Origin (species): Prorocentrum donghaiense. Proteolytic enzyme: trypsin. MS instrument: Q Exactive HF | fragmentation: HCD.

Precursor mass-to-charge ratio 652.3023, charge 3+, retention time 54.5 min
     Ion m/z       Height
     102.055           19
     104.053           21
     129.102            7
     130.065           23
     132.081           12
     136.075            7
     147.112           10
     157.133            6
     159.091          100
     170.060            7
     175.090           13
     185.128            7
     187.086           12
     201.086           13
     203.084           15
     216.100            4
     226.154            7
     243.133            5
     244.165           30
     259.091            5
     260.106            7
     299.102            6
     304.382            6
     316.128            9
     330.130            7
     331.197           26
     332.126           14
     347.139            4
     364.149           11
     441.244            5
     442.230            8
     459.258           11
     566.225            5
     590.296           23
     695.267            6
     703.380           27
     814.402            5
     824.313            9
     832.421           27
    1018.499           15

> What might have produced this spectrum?
MAEYAEELWELMQSPK
Confidence: 99%

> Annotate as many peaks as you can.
[(147.112, "y_1 +K"), (244.165, "y_2 +P"), (331.197, "y_3 +S"), (459.258, "y_4 +Q"), (590.296, "y_5 +M"), (703.380, "y_6 +L"), (832.421, "y_7 +E"), (1018.499, "y_8 +W"), (203.084, "b_2 +MA"), (332.126, "b_3 +E"), (566.225, "b_5 +YA"), (695.267, "b_6 +E"), (824.313, "b_7 +E"), (129.102, "y_1-H2O"), (226.154, "y_2-H2O"), (441.244, "y_4-H2O"), (442.230, "y_4-NH3"), (175.090, "a_2"), (201.086, "internal AE"), (243.133, "internal EL"), (259.091, "internal EE"), (260.106, "internal MQ"), (316.128, "internal WE"), (330.130, "internal AEE"), (347.139, "internal MQS"), (364.149, "internal AEY"), (102.055, "E immonium"), (104.053, "M immonium"), (136.075, "Y immonium"), (159.091, "W immonium")]

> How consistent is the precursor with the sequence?
Compared with the calculated m/z (652.3024), the error amounts to -0.1 ppm.

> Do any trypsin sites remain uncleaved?
None present.